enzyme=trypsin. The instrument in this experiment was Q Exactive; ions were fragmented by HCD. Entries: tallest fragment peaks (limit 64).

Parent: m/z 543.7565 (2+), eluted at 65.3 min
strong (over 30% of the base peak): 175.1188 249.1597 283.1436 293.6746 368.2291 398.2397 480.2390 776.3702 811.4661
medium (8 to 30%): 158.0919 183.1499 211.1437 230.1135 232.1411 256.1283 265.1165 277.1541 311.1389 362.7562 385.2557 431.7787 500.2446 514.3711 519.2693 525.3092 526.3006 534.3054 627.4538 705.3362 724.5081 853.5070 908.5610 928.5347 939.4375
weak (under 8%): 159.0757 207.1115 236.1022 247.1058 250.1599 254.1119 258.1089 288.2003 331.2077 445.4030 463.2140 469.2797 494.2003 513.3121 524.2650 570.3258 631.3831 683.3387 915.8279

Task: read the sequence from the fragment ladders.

The neutral mass is 1085.498 Da for the 2+ precursor at m/z 543.7565.

From the C-terminus, the y series, with water plus one proton (19.018) as its origin:
y1 175.1188: +156.1010 = R
y2 288.2003: +113.0815 = L/I
y4 519.2693: +231.0690 = possibly A + C(+57.02) (order not shown)
y5 705.3362: +186.0669 = E(+57.02)
y6 776.3702: +71.0340 = A
y7 939.4375: +163.0673 = Y
End of the y ladder to MH+: 147.07 = F

Reading, N- to C-terminus: FYAE[Carbamidomethyl]{231.0690}LR (unresolved stretches are given as masses). L = Leu or Ile.

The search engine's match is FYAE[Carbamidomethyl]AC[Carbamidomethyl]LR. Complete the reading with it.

231.0690 = AC[Carbamidomethyl] (calculated 231.068)
Calculated mass 1085.496 Da; observed 1085.498 Da.

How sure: 90%
Matched peaks: y1-NH3 = 158.0919; y1 = 175.1188; a2 = 283.1436; y2 = 288.2003; b2 = 311.1389; y4 = 519.2693; y5 = 705.3362; y6 = 776.3702; y7 = 939.4375